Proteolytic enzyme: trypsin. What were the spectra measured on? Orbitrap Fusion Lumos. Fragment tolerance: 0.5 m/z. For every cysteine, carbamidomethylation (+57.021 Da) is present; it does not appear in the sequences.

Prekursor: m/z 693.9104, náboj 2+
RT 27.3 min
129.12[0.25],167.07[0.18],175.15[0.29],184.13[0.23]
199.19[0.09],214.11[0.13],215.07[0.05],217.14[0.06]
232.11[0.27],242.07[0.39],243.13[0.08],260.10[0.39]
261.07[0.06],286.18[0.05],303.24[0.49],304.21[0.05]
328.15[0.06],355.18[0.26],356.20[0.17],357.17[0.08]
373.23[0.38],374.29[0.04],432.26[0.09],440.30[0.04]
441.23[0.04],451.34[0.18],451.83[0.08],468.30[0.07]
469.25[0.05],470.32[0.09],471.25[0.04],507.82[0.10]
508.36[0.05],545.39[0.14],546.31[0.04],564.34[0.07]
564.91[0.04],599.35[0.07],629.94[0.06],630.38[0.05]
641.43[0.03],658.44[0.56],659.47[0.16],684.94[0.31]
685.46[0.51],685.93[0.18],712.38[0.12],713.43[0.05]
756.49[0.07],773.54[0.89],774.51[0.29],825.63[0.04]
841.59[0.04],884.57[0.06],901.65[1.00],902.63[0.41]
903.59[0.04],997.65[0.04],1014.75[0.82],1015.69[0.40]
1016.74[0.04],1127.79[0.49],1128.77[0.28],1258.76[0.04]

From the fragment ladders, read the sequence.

For the precursor at m/z 693.9104 in charge state 2+, the neutral mass is 1385.806 Da.

y series, reading in from the C-terminus, initial value water plus a proton (19.018):
y1 175.15: +156.13 = R
y2 303.24: +128.09 = K/Q
y3 432.26: +129.02 = E
y4 545.39: +113.13 = L/I
y5 658.44: +113.05 = L/I
y6 773.54: +115.10 = D
y7 901.65: +128.11 = K/Q
y8 1014.75: +113.10 = L/I
y9 1127.79: +113.04 = L/I
y10 1258.76: +130.97 = M
MH+ - last y ion: 128.05 = K/Q

The b series is read from the N-terminus and starts from a proton (1.007):
b2 260.10: +259.09 = tentatively C(+57.02) + V, or K/Q + M, order unknown
b3 373.23: +113.13 = L/I

With a calculated mass of 1385.806 Da, QMIIKDILEKR is the matched peptide. The ladders do not distinguish L from I or K from Q.

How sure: very high, 99%
Ions assigned:
175.15,y1
303.24,y2
432.26,y3
545.39,y4
658.44,y5
773.54,y6
901.65,y7
451.34,y7^2
1014.75,y8
507.82,y8^2
1127.79,y9
564.34,y9^2
1258.76,y10
629.94,y10^2
260.10,b2
373.23,b3
286.18,y2-NH3
641.43,y5-NH3
756.49,y6-NH3
884.57,y7-NH3
997.65,y8-NH3
242.07,b2-H2O
355.18,b3-H2O
468.30,b4-H2O
712.38,b6-NH3
825.63,b7-NH3
232.11,a2
684.94,p-H2O^2
374.29,b3 13C
546.31,y4 13C
659.47,y5 13C
713.43,b6-NH3 13C
774.51,y6 13C
902.63,y7 13C
1015.69,y8 13C
1128.77,y9 13C